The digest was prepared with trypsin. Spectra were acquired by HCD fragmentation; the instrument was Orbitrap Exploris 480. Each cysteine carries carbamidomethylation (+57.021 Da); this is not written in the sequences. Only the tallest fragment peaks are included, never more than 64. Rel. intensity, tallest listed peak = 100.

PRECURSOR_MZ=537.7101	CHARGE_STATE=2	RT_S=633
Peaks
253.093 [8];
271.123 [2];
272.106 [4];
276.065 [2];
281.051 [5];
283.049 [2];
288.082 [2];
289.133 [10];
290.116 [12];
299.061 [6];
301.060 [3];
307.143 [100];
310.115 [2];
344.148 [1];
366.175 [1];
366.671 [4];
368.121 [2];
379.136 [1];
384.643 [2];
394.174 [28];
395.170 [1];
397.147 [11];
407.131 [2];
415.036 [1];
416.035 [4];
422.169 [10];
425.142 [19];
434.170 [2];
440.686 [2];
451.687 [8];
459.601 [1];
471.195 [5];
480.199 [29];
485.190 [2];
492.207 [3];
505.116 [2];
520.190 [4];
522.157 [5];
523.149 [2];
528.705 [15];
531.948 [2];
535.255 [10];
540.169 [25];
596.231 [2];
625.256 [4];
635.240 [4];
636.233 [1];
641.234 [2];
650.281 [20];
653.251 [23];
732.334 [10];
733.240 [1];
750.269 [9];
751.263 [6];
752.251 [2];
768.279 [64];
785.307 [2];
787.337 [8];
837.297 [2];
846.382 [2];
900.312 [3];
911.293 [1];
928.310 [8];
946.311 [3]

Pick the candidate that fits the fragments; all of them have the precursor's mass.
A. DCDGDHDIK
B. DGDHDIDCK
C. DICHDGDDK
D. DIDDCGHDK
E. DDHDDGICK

Choose B, DGDHDIDCK. Match counts for b and y ions: 3 for A, 15 for B, 3 for C, 3 for D and 6 for E.

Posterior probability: 99%
Annotated peaks: y2 (307.143), y3 (422.169), y4 (535.255), y5 (650.281), y6 (787.337), y6^2 (394.174), y7^2 (451.687), y8^2 (480.199), b3 (288.082), b4 (425.142), b5 (540.169), b6 (653.251), b7 (768.279), b7^2 (384.643), b8 (928.310), y2-H2O (289.133), y2-NH3 (290.116), y8-H2O^2 (471.195), b4-H2O (407.131), b5-H2O (522.157), b6-H2O (635.240), b7-H2O (750.269), a4 (397.147), a6 (625.256), a8 (900.312), precursor-H2O^2 (528.705), DH internal (253.093), DC internal (276.065), GDH internal (310.115), DID internal (344.148), HDI internal (366.175), DHD internal (368.121)